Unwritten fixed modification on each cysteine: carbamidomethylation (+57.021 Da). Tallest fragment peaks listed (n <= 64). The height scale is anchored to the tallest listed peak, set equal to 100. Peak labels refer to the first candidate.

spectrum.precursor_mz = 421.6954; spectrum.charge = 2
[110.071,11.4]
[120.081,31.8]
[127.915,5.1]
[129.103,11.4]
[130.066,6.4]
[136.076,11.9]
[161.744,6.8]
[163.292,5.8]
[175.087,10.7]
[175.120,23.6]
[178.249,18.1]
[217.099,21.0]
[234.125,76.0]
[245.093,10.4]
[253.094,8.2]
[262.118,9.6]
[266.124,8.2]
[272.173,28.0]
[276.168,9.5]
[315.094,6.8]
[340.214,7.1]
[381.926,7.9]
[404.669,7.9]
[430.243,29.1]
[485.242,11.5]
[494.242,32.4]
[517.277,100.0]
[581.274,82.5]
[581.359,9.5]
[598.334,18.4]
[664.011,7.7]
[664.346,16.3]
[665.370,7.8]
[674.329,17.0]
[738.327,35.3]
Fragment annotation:
- y1, 175.120
- y2, 276.168
- y4, 494.242
- y5, 581.274
- b2, 262.118
- y4-CH4SO, 430.243
- y5-CH4SO, 517.277
- y6-CH4SO, 664.346
- b2-NH3, 245.093
- a2, 234.125
- Imm-F, 120.081
Hits:
  NFSAM(+15.99)TR - 0.98
Chemical formula: C34H55N11O12S; Calculated mass: 841.3752 Da; Share of listed intensity explained: 59%; Bonds covered: 4 of 6; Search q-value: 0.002; Protein: Malate dehydrogenase, cytoplasmic (mdh-1, Q9UAV5); Protein's organism: Caenorhabditis elegans; Measured neutral mass: 841.376 Da; Order not fixed by the main ion series: N1-F2, A4-M5

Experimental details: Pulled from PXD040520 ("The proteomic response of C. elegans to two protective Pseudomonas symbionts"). This sample is of Caenorhabditis elegans origin. The sample: material: whole body; genotype: wild type; treatment: Escherichia coli OP50 (control); time: 12 h post L4 (young adult); medium: peptone-free medium plates. The proteins were cleaved with trypsin. Note that the data were acquired on Orbitrap Fusion Lumos with HCD fragmentation.